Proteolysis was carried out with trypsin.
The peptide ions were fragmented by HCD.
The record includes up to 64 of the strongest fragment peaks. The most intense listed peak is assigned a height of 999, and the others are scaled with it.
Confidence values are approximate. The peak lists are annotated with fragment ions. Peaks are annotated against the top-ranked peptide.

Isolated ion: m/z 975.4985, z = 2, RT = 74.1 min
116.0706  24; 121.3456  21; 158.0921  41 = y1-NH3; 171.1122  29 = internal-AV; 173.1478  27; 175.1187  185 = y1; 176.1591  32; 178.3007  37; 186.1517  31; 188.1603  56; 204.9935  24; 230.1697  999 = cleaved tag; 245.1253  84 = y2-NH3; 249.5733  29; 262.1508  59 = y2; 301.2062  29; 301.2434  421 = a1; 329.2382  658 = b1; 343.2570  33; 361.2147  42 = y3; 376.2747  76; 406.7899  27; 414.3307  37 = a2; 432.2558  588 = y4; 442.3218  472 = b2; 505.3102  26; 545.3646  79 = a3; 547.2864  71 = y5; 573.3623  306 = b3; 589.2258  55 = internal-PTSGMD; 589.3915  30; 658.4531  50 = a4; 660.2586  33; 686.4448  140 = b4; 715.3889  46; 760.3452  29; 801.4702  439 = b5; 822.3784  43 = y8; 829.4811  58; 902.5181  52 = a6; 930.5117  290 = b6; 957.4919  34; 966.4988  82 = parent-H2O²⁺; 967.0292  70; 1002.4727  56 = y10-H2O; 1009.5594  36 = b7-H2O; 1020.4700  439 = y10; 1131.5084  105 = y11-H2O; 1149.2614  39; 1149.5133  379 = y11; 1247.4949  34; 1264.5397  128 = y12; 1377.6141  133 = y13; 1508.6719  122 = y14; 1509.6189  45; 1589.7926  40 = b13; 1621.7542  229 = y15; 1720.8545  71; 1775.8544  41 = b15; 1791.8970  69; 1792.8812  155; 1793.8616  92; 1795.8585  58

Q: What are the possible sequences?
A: [TMT6plex]-VLMLDEPTSGMDAVSR - confident

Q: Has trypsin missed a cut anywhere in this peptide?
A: Count: 0.

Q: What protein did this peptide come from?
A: Phospholipid-transporting ATPase ABCA3 (Abca3, Q8R420, Mus musculus), residues 685 to 700.

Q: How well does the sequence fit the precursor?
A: The calculated m/z equals 975.4973; accordingly, the error equals +1.2 ppm.

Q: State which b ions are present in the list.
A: b1, b2, b3, b4, b5, b6, b13 and b15.